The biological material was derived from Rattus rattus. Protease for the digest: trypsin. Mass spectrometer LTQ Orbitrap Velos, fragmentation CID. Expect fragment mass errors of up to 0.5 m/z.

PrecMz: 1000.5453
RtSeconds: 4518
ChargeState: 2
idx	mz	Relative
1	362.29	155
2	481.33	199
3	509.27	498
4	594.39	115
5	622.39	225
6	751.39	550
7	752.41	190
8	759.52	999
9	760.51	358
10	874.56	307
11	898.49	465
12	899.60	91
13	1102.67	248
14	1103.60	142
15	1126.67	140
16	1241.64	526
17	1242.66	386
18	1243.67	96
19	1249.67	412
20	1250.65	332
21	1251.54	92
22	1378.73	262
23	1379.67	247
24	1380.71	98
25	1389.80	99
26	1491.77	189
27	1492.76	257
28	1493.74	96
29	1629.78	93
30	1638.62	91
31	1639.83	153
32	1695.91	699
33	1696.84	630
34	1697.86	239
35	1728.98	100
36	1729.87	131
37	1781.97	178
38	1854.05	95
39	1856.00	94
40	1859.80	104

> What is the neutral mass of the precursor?
1999.076 Da, from (m/z − 1.00728) × 2.

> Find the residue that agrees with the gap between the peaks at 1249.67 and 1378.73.
Peak-to-peak difference 129.06; matches glutamate (E), residue mass 129.04.

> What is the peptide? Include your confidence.
1) [iTRAQ8plex]-GFLEFVEDFIQVPR, 0.99

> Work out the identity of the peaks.
m/z 759.52: y6
m/z 874.56: y7
m/z 1102.67: y9
m/z 1249.67: y10
m/z 1378.73: y11
m/z 1491.77: y12
m/z 362.29: b1
m/z 509.27: b2
m/z 622.39: b3
m/z 751.39: b4
m/z 898.49: b5
m/z 1126.67: b7
m/z 1241.64: b8
m/z 1629.78: b11
m/z 1728.98: b12
m/z 481.33: a2 or y4-18
m/z 594.39: a3 or y5-18
m/z 752.41: b4 M+1
m/z 760.51: y6 M+1
m/z 899.60: b5 M+1
m/z 1103.60: y9 M+1
m/z 1242.66: b8 M+1
m/z 1250.65: y10 M+1
m/z 1379.67: y11 M+1
m/z 1729.87: b12 M+1